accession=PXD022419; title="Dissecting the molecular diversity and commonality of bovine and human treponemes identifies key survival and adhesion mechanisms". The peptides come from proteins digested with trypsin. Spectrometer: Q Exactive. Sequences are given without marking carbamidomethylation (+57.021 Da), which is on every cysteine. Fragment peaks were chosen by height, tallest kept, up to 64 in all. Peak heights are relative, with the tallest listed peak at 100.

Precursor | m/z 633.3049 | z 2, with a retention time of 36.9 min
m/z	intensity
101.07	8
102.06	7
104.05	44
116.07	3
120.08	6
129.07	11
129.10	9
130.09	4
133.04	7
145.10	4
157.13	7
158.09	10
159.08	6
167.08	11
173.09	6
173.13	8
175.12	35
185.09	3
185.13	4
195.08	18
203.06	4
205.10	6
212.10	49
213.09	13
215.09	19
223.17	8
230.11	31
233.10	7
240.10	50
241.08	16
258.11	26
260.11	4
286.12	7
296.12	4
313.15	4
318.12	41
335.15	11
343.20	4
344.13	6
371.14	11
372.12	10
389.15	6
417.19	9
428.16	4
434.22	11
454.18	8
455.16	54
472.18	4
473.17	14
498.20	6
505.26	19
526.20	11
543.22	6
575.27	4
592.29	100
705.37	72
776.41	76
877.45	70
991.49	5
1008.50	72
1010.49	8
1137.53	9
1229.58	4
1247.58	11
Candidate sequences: {"QEMTAISAVCR": 0.99}
Mods: only the fixed ones; Formula: C50H88N16O18S2; Explained intensity: 75%; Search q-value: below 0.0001; Protein: Aromatic amino acid beta-eliminating lyase/threonine aldolase domain-containing protein (HMPREF9195_01468, A0AA87NLP8); Order not shown by the fragments: none
Assigned peaks:
mz,ion
175.12,y(1) +R
335.15,y(2) +C
434.22,y(3) +V
505.26,y(4) +A
592.29,y(5) +S
705.37,y(6) +I
776.41,y(7) +A
877.45,y(8) +T
1008.50,y(9) +M
1137.53,y(10) +E
258.11,b(2) +QE
389.15,b(3) +M
158.09,y(1)-NH3
318.12,y(2)-NH3
417.19,y(3)-NH3
575.27,y(5)-NH3
240.10,b(2)-H2O
241.08,b(2)-NH3
371.14,b(3)-H2O
372.12,b(3)-NH3
472.18,b(4)-H2O
473.17,b(4)-NH3
543.22,b(5)-H2O
230.11,a(2)
145.10,internal TA-CO
157.13,internal AI-CO
159.08,internal SA
173.09,internal TA
185.13,internal AI
205.10,internal MT-CO
215.09,internal MT-H2O
233.10,internal MT
260.11,internal VC
343.20,internal AISA
102.06,imm. E
104.05,imm. M
133.04,imm. C(cam)